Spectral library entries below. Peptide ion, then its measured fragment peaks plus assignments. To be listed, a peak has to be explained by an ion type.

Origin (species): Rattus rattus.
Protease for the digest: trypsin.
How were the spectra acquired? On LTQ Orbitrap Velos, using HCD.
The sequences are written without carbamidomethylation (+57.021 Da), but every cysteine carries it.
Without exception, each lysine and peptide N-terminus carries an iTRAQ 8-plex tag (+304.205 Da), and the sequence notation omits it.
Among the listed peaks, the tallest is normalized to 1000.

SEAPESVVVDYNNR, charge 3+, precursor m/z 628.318
175.119 ; intensité 157 <y_1+>
227.103 ; intensité 122 <int(PE)>
296.124 ; intensité 364 <int(PES-H2O)>
314.135 ; intensité 86 <int(PES)>
521.284 ; intensité 259 <b_2+>
566.268 ; intensité 612 <y_4+>
592.320 ; intensité 998 <b_3+>
681.295 ; intensité 746 <y_5+>
780.363 ; intensité 1000 <y_6+>
818.418 ; intensité 241 <b_5+>
879.432 ; intensité 685 <y_7+>
887.438 ; intensité 690 <b_6-H2O+>
905.446 ; intensité 391 <b_6+>
986.511 ; intensité 152 <b_7-H2O+>
1004.516 ; intensité 315 <b_7+>
1065.529 ; intensité 122 <y_9+>
1103.584 ; intensité 109 <b_8+>
Confidence: very high

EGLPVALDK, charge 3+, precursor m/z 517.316
157.134 ; intensité 103 <int(AL-CO)>
169.134 ; intensité 287 <int(PV-CO)>
185.129 ; intensité 28 <int(AL)>
197.129 ; intensité 149 <int(PV)>
268.166 ; intensité 98 <int(GLP)>
305.210 ; intensité 53 <cleaved tag>
434.252 ; intensité 224 <b_1+>
451.316 ; intensité 268 <y_1+>
473.264 ; intensité 30 <b_2-H2O+>
491.274 ; intensité 803 <b_2+>
566.343 ; intensité 219 <y_2+>
576.363 ; intensité 406 <a_3+>
586.348 ; intensité 56 <b_3-H2O+>
604.358 ; intensité 1000 <b_3+>
679.426 ; intensité 71 <y_3+>
701.411 ; intensité 60 <b_4+>
750.464 ; intensité 63 <y_4+>
772.484 ; intensité 42 <a_5+>
800.480 ; intensité 103 <b_5+>
871.515 ; intensité 42 <b_6+>
Confidence: very high

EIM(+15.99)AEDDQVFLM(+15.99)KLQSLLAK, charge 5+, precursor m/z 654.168
101.071 ; intensité 89 <Imm-Q>
201.087 ; intensité 130 <int(AE)>
244.092 ; intensité 94 <int(DQ)>
305.210 ; intensité 215 <cleaved tag>
359.120 ; intensité 160 <int(DDQ)>
434.252 ; intensité 1000 <b_1+>
451.315 ; intensité 648 <y_1+>
519.340 ; intensité 77 <a_2+>
522.353 ; intensité 772 <y_2+>
529.323 ; intensité 110 <b_2-H2O+>
547.336 ; intensité 935 <b_2+>
580.340 ; intensité 80 <int(M(+15.99)K)>
630.375 ; intensité 83 <b_3-CH4SO+>
635.435 ; intensité 444 <y_3+>
693.429 ; intensité 75 <int(LM(+15.99)K)>
694.369 ; intensité 387 <b_3+>
748.520 ; intensité 81 <y_4+>
765.408 ; intensité 182 <b_4+>
835.553 ; intensité 173 <y_5+>
840.500 ; intensité 82 <int(FLM(+15.99)K)>
894.450 ; intensité 111 <b_5+>
1009.473 ; intensité 72 <b_6+>
1252.564 ; intensité 91 <b_8+>
Confidence: very high

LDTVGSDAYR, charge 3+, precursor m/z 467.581
136.076 ; intensité 42 <Imm-Y>
158.092 ; intensité 28 <y_1-NH3+>
175.119 ; intensité 125 <y_1+>
305.210 ; intensité 103 <cleaved tag>
321.156 ; intensité 50 <y_2-NH3+>
325.648 ; intensité 89 <y_6-H2O++>
338.182 ; intensité 46 <y_2+>
390.299 ; intensité 30 <a_1+>
409.219 ; intensité 357 <y_3+>
418.294 ; intensité 295 <b_1+>
524.246 ; intensité 107 <y_4+>
533.320 ; intensité 582 <b_2+>
593.267 ; intensité 29 <y_5-H2O+>
606.374 ; intensité 44 <a_3+>
611.278 ; intensité 104 <y_5+>
616.358 ; intensité 373 <b_3-H2O+>
634.368 ; intensité 421 <b_3+>
650.289 ; intensité 307 <y_6-H2O+>
668.299 ; intensité 1000 <y_6+>
749.357 ; intensité 59 <y_7-H2O+>
767.368 ; intensité 106 <y_7+>
Confidence: very high